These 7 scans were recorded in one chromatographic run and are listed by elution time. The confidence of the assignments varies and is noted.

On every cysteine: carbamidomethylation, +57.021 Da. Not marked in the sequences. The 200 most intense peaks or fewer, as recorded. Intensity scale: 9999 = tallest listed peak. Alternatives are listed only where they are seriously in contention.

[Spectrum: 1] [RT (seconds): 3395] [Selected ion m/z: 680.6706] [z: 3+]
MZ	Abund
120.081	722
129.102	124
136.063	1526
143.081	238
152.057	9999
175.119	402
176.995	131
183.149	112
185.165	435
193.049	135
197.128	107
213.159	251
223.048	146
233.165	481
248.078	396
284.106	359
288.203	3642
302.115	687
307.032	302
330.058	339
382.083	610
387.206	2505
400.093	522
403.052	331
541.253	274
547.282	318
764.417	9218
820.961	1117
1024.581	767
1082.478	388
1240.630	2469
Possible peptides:
1. S[+79.9663]MTLPSYRPAPLVSGDLR - 0.80
2. SMT[+79.9663]LPSYRPAPLVSGDLR - 0.05
The fragments leave the site open.
Source protein: Rab11 family-interacting protein 1 (RAB11FIP1, Q6WKZ4)
Ion assignments, assuming the first:
ion	m/z
y1	175.12
internal-LV-CO	185.17
internal-LV	213.16
y2	288.20
b3-H3PO4	302.12
b3-H2O	382.08
b3	400.09
y5	547.28
y14^2	764.42
y15^2	820.96
y10	1024.58

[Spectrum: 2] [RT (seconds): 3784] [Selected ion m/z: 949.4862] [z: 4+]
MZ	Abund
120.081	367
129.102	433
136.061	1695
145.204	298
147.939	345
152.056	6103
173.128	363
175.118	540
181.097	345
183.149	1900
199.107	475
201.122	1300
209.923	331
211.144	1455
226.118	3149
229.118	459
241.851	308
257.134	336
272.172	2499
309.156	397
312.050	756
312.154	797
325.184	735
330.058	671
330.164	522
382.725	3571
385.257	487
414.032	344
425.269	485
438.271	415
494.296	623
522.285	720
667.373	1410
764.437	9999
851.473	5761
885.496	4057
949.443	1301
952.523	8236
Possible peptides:
1. EVTPILAQTQSSGPQTSTTPQVLS[+79.9663]PTITSPPNALPR - 0.75
Ion assignments:
ion	m/z
y1	175.12
internal-TP-H2O	181.10
internal-PI-CO	183.15
internal-TP	199.11
a2	201.12
internal-PI	211.14
internal-PQ	226.12
b2	229.12
y2	272.17
internal-PPN	309.16
b3-H2O	312.15
internal-PQV	325.18
b3	330.16
y7^2	382.73
y3	385.26
internal-PQVL	438.27
b5-H2O	522.29
y7	764.44
y8	851.47
y17-H3PO4^2	885.50
y9	952.52

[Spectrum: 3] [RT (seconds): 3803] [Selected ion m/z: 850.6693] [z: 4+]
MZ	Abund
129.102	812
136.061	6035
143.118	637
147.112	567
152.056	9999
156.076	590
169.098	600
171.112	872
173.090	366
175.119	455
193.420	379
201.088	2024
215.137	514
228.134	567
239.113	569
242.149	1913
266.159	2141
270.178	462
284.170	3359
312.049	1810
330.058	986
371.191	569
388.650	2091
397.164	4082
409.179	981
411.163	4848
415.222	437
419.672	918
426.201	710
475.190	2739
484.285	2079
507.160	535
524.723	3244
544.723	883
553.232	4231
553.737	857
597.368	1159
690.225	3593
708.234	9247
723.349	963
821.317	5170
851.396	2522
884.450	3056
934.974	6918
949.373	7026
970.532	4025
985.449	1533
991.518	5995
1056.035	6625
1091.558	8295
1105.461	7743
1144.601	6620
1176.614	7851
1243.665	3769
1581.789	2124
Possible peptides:
1. HTS[+79.9663]TSNIQVGLAELTSVSNHVSSPFELSIHK - 0.50
2. HTST[+79.9663]SNIQVGLAELTSVSNHVSSPFELSIHK - 0.20
3. HT[+79.9663]STSNIQVGLAELTSVSNHVSSPFELSIHK - 0.20
4. HTSTS[+79.9663]NIQVGLAELTSVSNHVSSPFELSIHK - 0.05
The fragments leave the site open.
Source protein: Leucine zipper protein 1 (LUZP1, Q86V48)
Ion assignments, assuming the first:
ion	m/z
y1-H2O	129.10
internal-GL-CO	143.12
y1	147.11
internal-GL	171.11
internal-AE-CO	173.09
internal-AE	201.09
internal-LT	215.14
internal-NI	228.13
b2	239.11
internal-IQ	242.15
y2-H2O	266.16
internal-VGL	270.18
y2	284.17
internal-GLAE	371.19
b4-H3PO4	409.18
b7^2	411.16
y11^3	415.22
b8-H3PO4^2	426.20
b8^2	475.19
y4	484.29
b4	507.16
b9^2	524.72
b10-NH3^2	544.72
b10^2	553.23
b10^2 13C	553.74
y5	597.37
b6-H2O	690.23
b6	708.23
b7-H3PO4	723.35
b7	821.32
y16^2	884.45
y17^2	934.97
b8	949.37
y8	970.53
y18^2	991.52
y19^2	1056.04
y20^2	1091.56
b10	1105.46
y10	1144.60
y22^2	1176.61
y11	1243.67
y14	1581.79

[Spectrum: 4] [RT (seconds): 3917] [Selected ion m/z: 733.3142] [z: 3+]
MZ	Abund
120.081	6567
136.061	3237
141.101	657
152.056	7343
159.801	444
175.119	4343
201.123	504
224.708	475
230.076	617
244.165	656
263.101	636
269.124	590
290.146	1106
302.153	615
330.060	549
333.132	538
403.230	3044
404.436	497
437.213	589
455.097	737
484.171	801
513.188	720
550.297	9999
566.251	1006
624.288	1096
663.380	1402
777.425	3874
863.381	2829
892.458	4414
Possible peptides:
1. VSSQAEDTSS[+79.9663]SFDNLFIDR - 0.20
2. VSSQAEDTS[+79.9663]SSFDNLFIDR - 0.15
3. VSSQAEDTSSS[+79.9663]FDNLFIDR - 0.15
4. VS[+79.9663]SQAEDTSSSFDNLFIDR - 0.15
The fragments leave the site open.
Ion assignments, assuming the first:
ion	m/z
Imm-F	120.08
y1	175.12
internal-DN	230.08
internal-FD	263.10
y2	290.15
y3	403.23
y4	550.30
y5	663.38
y6	777.43
y7	892.46

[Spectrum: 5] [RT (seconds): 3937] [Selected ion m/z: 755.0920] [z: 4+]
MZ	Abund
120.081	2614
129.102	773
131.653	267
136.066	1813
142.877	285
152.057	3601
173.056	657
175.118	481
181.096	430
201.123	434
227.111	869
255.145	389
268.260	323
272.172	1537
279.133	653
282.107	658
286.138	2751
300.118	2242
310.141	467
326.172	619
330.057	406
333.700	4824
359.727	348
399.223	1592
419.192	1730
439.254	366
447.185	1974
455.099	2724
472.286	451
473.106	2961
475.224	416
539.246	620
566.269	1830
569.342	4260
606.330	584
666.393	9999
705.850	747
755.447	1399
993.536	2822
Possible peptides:
1. KTS[+79.9663]FDQDSDVDIFPSDFPTEPPSLPR - 0.20
2. KTSFDQDS[+79.9663]DVDIFPSDFPTEPPSLPR - 0.15
3. KT[+79.9663]SFDQDSDVDIFPSDFPTEPPSLPR - 0.15
4. KTSFDQDSDVDIFPS[+79.9663]DFPTEPPSLPR - 0.10
The fragments leave the site open.
Ion assignments, assuming the first:
ion	m/z
Imm-F	120.08
y1	175.12
internal-SL	201.12
y2-NH3	255.15
y2	272.17
internal-PSD-H2O	282.11
internal-PSD	300.12
y6^2	333.70
internal-FPSD	447.19
y4	472.29
y5	569.34
y6	666.39
y9	993.54

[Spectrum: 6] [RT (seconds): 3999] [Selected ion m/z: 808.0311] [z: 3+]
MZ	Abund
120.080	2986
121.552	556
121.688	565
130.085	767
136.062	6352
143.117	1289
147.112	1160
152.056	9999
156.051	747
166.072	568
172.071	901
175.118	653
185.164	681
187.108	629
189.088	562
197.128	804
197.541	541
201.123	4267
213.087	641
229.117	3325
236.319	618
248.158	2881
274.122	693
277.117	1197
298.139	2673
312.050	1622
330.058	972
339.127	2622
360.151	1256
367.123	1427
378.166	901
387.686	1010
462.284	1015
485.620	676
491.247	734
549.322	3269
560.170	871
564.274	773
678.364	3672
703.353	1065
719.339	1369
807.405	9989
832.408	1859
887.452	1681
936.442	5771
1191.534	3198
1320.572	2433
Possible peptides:
1. VESVFETLVEDS[+79.9663]AEEESTLTK - 0.50
2. VES[+79.9663]VFETLVEDSAEEESTLTK - 0.30
3. VESVFET[+79.9663]LVEDSAEEESTLTK - 0.10
The fragments leave the site open.
Source protein: Hypoxia up-regulated protein 1 (HYOU1, Q9Y4L1)
Ion assignments, assuming the first:
ion	m/z
Imm-F	120.08
y1-NH3	130.09
y1	147.11
internal-SV	187.11
a2	201.12
b2	229.12
y2	248.16
internal-FE	277.12
b3-H2O	298.14
internal-FET-H2O	360.15
internal-FET	378.17
y4	462.28
internal-FETL	491.25
y5	549.32
y6	678.36
b8-H2O	887.45
y8	936.44
y11-H3PO4	1191.53
y12-H3PO4	1320.57

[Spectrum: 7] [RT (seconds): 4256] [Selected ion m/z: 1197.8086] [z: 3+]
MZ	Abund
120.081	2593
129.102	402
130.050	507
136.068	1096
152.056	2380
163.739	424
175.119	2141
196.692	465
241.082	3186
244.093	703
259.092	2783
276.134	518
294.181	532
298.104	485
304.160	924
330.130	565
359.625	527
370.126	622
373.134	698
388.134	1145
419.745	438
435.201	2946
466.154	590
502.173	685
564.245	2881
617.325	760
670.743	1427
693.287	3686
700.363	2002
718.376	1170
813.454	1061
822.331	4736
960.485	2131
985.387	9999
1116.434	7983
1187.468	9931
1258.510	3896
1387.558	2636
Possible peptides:
1. ISSLS[+79.9663]FTLEEEEEGGEEEEEAAMYEEEMER - 0.30
2. ISS[+79.9663]LSFTLEEEEEGGEEEEEAAMYEEEMER - 0.25
3. IS[+79.9663]SLSFTLEEEEEGGEEEEEAAMYEEEMER - 0.25
4. ISSLSFT[+79.9663]LEEEEEGGEEEEEAAMYEEEMER - 0.10
The fragments leave the site open.
Source protein: Protein FAM50A (FAM50A, Q14320)
Ion assignments, assuming the first:
ion	m/z
Imm-F	120.08
y1	175.12
internal-EE-H2O	241.08
internal-EGG	244.09
internal-EE	259.09
y2	304.16
internal-EEA	330.13
internal-EEE-H2O	370.13
internal-EEGG	373.13
internal-EEE	388.13
y3	435.20
y4	564.25
b6-H3PO4	617.33
y5	693.29
b7-H3PO4	718.38
y6	822.33
y7	985.39
y8	1116.43
y9	1187.47
y10	1258.51
y11	1387.56

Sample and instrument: The biological material was derived from Homo sapiens. Proteomic and phosphoproteomic profiling of a panel of AML, esophageal and hepatocellular carcinoma cell lines, each grown in three independent cultures, to train a machine learning model that ranks anti-cancer drugs by efficacy. Runs are basal profiles without drug treatment. Conditions of this sample: material: cancer cell line. For digestion, trypsin was used. Analysis was carried out on Q Exactive Plus.